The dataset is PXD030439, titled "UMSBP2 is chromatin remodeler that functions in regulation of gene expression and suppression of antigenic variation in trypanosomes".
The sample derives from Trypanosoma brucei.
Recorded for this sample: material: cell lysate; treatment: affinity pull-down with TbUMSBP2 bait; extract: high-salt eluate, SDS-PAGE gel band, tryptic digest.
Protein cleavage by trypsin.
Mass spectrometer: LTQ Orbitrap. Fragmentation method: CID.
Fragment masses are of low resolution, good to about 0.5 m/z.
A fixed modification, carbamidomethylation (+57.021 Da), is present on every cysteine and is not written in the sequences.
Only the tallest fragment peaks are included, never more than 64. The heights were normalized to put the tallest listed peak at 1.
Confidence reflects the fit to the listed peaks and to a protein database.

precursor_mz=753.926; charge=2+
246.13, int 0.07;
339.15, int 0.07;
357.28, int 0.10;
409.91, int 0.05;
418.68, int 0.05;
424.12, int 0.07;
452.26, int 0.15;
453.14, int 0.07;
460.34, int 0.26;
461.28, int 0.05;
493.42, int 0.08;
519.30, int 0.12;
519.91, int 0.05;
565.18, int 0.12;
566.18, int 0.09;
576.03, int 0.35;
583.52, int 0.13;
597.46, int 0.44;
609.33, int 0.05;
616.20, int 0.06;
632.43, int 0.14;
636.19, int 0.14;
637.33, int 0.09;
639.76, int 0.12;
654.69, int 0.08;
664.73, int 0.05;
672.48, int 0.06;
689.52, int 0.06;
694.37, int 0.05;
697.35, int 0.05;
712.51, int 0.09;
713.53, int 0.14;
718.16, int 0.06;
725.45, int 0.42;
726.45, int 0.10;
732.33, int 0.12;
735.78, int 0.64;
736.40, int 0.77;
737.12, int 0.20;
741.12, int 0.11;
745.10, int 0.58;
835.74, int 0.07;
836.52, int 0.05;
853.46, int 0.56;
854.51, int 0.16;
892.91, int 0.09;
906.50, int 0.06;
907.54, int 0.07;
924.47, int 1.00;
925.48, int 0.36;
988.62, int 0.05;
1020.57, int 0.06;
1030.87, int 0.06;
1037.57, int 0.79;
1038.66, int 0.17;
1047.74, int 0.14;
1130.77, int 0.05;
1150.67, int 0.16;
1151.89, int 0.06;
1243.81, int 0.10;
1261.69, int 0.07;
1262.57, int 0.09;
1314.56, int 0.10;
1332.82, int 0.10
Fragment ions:
y2 +AR	246.13
y4 +TI	460.34
y5 +H	597.46
y6 +Q	725.45
y7 +Q	853.46
y8 +A	924.47
y9 +L	1037.57
y9++	519.30
y10 +L	1150.67
y10++	576.03
y11++ +I	632.43
y12++ +N	689.52
b3 +ENI	357.28
b5 +LL	583.52
b9	1047.74
b11 +TI	1261.69
b12 +A	1332.82
y8-H2O	906.50
y8-NH3	907.54
y9-NH3	1020.57
b3-H2O	339.15
b4-H2O	452.26
b5-H2O	565.18
b10-H2O	1130.77
b11-H2O	1243.81
precursor-H2O++	745.10
y4 isotope	461.28
y6 isotope	726.45
y7 isotope	854.51
y8 isotope	925.48
y9 isotope	1038.66
Interpretation: ENILLAQQHTIAR
Probability correct: 99%
Modified residues: none
Molecular formula: C65H111N21O20
From protein: PX domain-containing protein (Tb07.26A24.860, Q57X66)
Residues: 178-190
Neutral mass: 1505.837 Da